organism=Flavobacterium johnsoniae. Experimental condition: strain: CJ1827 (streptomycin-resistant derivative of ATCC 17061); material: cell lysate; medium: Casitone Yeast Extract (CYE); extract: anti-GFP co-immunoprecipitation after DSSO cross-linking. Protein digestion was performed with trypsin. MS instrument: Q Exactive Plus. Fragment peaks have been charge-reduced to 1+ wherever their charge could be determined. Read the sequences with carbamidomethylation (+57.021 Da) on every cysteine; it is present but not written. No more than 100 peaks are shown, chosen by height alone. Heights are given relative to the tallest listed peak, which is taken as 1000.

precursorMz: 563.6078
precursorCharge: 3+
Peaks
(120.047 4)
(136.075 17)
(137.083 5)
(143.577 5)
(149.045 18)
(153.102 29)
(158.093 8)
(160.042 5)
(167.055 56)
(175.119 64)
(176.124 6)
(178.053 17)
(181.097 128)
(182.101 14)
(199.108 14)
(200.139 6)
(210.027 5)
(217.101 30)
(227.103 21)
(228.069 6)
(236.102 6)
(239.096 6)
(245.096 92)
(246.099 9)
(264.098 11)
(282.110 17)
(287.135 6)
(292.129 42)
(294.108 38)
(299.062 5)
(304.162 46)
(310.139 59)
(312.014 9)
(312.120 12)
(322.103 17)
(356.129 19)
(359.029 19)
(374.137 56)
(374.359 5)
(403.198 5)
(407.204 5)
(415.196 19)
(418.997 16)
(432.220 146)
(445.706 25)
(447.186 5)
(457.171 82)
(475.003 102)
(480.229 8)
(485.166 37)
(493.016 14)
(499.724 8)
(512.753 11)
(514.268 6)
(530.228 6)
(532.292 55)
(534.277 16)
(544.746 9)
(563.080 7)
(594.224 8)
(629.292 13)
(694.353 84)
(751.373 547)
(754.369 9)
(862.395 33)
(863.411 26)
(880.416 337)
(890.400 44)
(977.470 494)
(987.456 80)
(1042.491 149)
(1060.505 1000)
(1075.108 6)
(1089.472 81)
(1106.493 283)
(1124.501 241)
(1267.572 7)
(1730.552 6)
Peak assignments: y1 = 175.119, y2 = 304.162, y3 = 432.220, y5 = 694.353, y6 = 751.373, y7 = 880.416, y8 = 977.470, y1-NH3 = 158.093, y2-NH3 = 287.135, y3-NH3 = 415.196, y8-H2O++ = 480.229, PEGY internal = 447.186, immonium Y = 136.075, y1 M+1 = 176.124
Plausible peptides:
#1 FFKSAMPEGYVQER: 99%
Elemental formula: C77H113N19O22S
Monoisotopic mass: 1687.8028 Da
Precursor mass error: -0.7 ppm
From protein: Green fluorescent protein (GFP, P42212)
Taxon: Aequorea victoria
Peptide ends: one end was not made by the enzyme
Residues the ladder does not order: F1-M6, Y10-V11